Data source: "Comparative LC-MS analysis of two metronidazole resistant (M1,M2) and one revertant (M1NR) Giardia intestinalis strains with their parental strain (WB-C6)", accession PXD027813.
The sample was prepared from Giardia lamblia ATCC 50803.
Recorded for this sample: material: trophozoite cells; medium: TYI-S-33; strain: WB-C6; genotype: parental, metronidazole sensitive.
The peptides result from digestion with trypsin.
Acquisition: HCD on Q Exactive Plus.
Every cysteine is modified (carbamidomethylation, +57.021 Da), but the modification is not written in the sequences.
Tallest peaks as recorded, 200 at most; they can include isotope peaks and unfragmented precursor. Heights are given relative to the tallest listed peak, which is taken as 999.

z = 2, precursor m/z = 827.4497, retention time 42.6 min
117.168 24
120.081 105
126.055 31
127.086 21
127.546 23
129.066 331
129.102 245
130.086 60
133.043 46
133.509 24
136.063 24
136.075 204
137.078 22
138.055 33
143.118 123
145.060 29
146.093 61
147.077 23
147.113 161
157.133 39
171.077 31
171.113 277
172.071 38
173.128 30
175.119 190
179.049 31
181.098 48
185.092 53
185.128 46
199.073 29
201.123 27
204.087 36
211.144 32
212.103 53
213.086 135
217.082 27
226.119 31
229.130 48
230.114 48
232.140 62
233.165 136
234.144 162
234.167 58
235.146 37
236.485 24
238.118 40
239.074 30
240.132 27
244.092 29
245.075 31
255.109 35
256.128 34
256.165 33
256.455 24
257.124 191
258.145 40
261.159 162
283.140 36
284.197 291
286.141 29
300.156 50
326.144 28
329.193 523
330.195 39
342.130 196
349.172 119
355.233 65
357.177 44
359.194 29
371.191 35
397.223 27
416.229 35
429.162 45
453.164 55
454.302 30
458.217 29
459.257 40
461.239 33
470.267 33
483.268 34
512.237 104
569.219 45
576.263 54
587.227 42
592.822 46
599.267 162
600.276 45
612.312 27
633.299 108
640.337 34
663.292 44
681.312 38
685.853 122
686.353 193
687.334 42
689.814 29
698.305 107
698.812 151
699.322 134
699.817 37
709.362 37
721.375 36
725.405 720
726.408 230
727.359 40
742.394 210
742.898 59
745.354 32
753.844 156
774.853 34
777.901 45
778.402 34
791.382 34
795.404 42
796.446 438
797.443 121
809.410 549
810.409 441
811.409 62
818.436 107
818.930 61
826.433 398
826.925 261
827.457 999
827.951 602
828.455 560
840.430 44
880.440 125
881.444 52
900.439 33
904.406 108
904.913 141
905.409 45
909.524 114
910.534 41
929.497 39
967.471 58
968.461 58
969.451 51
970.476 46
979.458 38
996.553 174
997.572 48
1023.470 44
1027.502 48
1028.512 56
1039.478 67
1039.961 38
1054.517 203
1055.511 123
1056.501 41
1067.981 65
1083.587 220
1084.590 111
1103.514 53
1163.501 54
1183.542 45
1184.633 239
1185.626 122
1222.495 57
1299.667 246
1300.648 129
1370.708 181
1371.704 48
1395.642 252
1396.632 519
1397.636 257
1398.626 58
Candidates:
  VAIADTSSLAPNGKPGR (0.99)
Modifications: none | Monoisotopic mass: 1652.8846 Da | Precursor mass error: +0.2 ppm | Explained intensity: 31% | Bond coverage: 12 of 16 | From protein: Ribosomal protein S9 (GL50803_004547, A8BKS8) | Organism: Giardia intestinalis | Precursor neutral mass: 1652.885 Da | Order not shown by the fragments: V1-A2, P11-K14
Peak labels: 143.118 is a2 | 171.113 is b2 | 175.119 is y1 | 232.140 is y2 | 256.165 is internal-AIA | 283.140 is internal-APN | 284.197 is b3 | 300.156 is internal-IAD | 329.193 is y3 | 330.195 is y3+i | 355.233 is b4 | 359.194 is internal-SSLA | 371.191 is internal-AIAD | 470.267 is b5 | 592.822 is y12(2+) | 640.337 is b7-H2O | 685.853 is y14(2+) | 686.353 is y14(2+)+i | 725.405 is y7 | 726.408 is y7+i | 727.359 is b8-H2O | 742.394 is y15(2+) | 742.898 is y15(2+)+i | 796.446 is y8 | 797.443 is y8+i | 818.436 is precursor-H2O(2+) | 909.524 is y9 | 910.534 is y9+i | 929.497 is b10 | 996.553 is y10 | 1083.587 is y11 | 1084.590 is y11+i | 1184.633 is y12 | 1185.626 is y12+i | 1299.667 is y13 | 1370.708 is y14 | 1371.704 is y14+i